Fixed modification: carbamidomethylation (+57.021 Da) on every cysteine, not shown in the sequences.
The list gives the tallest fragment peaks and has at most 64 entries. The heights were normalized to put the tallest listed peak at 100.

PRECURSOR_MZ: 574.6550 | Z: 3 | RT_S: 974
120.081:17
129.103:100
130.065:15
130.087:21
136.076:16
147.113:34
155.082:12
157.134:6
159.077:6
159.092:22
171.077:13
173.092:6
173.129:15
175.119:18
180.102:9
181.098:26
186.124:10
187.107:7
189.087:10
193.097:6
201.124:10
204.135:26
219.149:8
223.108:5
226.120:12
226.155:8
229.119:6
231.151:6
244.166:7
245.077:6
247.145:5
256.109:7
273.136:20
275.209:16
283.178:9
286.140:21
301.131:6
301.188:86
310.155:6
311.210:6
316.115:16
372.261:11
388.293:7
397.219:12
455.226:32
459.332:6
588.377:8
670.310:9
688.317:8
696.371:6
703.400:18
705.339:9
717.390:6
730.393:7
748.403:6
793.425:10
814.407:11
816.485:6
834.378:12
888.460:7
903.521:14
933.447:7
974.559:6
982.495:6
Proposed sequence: KFVASGGTASLDEAIKK
ID confidence: very strong, 99%
Alternative assignments: none in contention
Formula: C76H128N20O25 | Cleavages seen: 9 of 16 | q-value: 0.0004 | From protein: Pyruvate:ferredoxin oxidoreductase gamma subunit (porC, A0A0K2G9G6) | Location: 176-192
Ion assignments:
120.081 immonium F
129.103 y1-H2O
130.087 y1-NH3
147.113 y1
275.209 y2
388.293 y3
459.332 y4
588.377 y5
703.400 y6
730.393 b8-H2O
748.403 b8
816.485 y7
888.460 b10-H2O
903.521 y8
974.559 y9

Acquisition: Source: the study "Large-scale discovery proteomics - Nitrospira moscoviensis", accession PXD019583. The sample material stems from Nitrospira moscoviensis. Conditions of this sample: strain: M-1; genome: NZ_CP011801.1; material: cells; medium: NOB mineral salts medium with nitrite; setting: membrane bioreactor, steady state; extract: membrane protein fraction (DDM solubilised). Enzyme: trypsin. The data come from Q Exactive.